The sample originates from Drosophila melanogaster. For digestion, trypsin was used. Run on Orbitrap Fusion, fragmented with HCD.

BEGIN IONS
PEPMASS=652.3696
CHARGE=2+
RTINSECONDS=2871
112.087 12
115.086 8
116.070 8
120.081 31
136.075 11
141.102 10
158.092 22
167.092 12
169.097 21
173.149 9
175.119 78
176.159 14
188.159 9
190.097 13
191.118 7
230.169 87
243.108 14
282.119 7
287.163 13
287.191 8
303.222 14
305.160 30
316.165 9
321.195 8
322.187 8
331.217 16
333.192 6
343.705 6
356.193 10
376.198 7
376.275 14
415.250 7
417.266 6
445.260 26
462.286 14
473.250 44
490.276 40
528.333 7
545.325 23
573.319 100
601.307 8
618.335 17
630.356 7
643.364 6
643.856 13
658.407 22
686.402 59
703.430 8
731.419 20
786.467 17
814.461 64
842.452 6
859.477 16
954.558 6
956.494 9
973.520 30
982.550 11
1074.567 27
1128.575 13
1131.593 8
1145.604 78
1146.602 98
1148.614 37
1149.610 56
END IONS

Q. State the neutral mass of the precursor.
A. It is 1302.725 Da, since (m/z − 1.00728) × 2 gives that value.

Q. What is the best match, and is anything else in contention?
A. (tmt)-TNQIQPAFR (near certain)

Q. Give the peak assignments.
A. b_3 (573.32); intact tag (230.17); y_1 (175.12); b_5 (814.46); b_4 (686.40); y_4-NH3 (473.25); y_4 (490.28); imm(F) (120.08); y_8 (973.52); y_2-NH3 (305.16); b_2 (445.26); a_3 (545.33); a_4 (658.41); y_1-NH3 (158.09); internal-PA (169.10); y_6 (731.42); y_5 (618.34); a_5 (786.47); y_7 (859.48); b_1 (331.22); a_1 (303.22); internal-NQ (243.11); precursor-NH3++ (643.86); imm(R-NH3) (112.09); b_7 (982.55); internal-NQI (356.19); internal-PA-CO (141.10); internal-PAF (316.17); y_8-NH3 (956.49); y_2 (322.19); y_5-NH3 (601.31); y_3-NH3 (376.20); a_7 (954.56); a_2 (417.27); precursor-H2O++ (643.36); y_7-NH3 (842.45)

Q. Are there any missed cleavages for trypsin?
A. No missed cleavages.

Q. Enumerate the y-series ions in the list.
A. y1, y2, y4, y5, y6, y7 and y8.